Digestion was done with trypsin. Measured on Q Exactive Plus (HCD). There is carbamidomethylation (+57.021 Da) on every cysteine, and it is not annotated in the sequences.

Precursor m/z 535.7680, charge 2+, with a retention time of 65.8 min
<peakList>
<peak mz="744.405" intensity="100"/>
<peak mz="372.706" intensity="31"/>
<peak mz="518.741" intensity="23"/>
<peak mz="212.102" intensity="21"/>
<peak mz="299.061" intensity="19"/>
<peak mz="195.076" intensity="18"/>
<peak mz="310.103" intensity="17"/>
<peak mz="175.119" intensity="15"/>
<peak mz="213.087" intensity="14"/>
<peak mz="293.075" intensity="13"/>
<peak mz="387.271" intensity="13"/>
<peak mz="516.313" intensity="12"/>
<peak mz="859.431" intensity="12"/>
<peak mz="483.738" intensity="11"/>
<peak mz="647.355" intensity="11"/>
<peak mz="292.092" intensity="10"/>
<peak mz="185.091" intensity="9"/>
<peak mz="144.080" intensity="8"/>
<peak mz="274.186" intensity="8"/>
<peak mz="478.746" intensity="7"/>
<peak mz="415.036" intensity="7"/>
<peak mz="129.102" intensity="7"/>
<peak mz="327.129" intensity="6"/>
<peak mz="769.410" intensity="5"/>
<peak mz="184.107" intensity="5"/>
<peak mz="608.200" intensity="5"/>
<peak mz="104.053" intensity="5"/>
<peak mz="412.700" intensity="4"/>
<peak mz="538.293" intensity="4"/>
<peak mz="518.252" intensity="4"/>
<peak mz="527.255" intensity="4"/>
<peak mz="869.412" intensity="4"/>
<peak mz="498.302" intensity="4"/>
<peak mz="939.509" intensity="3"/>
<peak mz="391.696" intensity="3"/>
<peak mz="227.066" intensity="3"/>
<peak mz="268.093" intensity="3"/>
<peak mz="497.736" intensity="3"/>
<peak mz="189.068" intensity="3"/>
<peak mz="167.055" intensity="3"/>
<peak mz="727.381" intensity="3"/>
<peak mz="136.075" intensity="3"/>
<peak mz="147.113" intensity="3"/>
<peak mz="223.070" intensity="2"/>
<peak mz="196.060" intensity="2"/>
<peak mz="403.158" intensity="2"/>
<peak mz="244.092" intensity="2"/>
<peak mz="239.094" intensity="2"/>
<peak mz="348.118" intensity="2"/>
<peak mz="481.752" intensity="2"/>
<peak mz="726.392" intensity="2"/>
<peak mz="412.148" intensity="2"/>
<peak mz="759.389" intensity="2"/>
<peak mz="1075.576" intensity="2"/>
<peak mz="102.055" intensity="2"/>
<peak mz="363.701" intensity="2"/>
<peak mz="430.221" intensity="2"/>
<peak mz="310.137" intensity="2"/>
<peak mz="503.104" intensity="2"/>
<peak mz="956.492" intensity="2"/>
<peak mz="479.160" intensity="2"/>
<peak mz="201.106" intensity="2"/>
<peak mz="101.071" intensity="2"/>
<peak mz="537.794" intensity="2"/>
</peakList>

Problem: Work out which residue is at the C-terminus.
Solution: Arginine, i.e. R.

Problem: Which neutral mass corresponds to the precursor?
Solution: First m/z − 1.00728, then × 2: 1069.521 Da.

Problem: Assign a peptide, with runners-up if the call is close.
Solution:
1) NPDPMELVR, 99%

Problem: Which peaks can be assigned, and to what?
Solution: y1 (175.119), y2 (274.186), y3 (387.271), y4 (516.313), y5 (647.355), y6 (744.405), y6^2 (372.706), y7 (859.431), y7^2 (430.221), y8 (956.492), y8^2 (478.746), b2 (212.102), b3 (327.129), y4-H2O (498.302), y6-H2O (726.392), y6-NH3 (727.381), y6-H2O^2 (363.701), b2-NH3 (195.076), b3-NH3 (310.103), a2 (184.107), precursor-NH3^2 (527.255), int. PD-CO (185.091), int. PD (213.087), int. PDP (310.137), E immonium (102.055), M immonium (104.053)

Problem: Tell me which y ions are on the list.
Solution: y1, y2, y3, y4, y5, y6, y7 and y8.

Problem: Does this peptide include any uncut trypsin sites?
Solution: No missed sites.

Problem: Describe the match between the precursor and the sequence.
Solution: The calculated m/z equals 535.7686; accordingly, the error equals -1.1 ppm.

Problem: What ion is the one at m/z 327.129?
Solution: That's b3 at m/z 327.129, in other words the first 3 residues (NPD), charge 1+.